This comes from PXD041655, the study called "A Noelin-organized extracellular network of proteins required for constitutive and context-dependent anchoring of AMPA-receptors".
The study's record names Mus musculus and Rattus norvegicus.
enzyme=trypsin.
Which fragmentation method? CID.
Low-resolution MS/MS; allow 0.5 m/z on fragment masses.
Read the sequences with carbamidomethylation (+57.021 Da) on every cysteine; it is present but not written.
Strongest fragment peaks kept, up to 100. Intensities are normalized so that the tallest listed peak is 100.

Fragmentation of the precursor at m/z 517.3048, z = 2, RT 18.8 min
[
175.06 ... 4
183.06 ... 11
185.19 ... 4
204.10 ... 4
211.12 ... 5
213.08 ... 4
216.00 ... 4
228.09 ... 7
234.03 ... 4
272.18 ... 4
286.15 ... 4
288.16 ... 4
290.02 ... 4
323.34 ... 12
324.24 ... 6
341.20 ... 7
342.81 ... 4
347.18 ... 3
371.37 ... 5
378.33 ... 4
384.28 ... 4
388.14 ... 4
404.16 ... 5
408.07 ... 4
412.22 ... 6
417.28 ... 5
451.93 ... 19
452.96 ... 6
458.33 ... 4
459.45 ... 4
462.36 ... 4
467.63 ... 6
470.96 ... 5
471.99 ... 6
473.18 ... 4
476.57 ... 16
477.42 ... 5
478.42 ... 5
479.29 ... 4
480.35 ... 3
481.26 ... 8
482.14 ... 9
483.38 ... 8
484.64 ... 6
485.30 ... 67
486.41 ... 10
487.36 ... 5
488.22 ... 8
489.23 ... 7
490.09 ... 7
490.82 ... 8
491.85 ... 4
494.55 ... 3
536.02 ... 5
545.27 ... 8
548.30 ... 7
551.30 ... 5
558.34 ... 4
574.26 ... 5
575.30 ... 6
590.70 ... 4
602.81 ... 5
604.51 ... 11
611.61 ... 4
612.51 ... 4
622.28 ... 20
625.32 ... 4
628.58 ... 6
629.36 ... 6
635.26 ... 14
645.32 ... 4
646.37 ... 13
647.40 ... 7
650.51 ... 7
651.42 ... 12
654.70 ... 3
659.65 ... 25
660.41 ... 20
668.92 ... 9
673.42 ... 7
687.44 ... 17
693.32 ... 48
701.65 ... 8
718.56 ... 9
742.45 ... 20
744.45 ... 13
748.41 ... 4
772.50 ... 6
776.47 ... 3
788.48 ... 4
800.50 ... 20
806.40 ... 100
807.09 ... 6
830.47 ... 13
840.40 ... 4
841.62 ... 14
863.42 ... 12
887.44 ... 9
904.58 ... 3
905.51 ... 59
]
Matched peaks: 204.10 is y2, 211.12 is b2-NH3, 228.09 is b2, 286.15 is y3-NH3, 323.34 is b3-H2O, 341.20 is b3, 384.28 is a4, 412.22 is b4, 551.30 is y5, 622.28 is y6, 693.32 is y7, 806.40 is y8, 830.47 is b8, 887.44 is b9, 905.51 is y9
Top candidate: KVIAAM(ox)TVGK
Certainty: likely
Alternatives: KVIASMTVGK (long shot)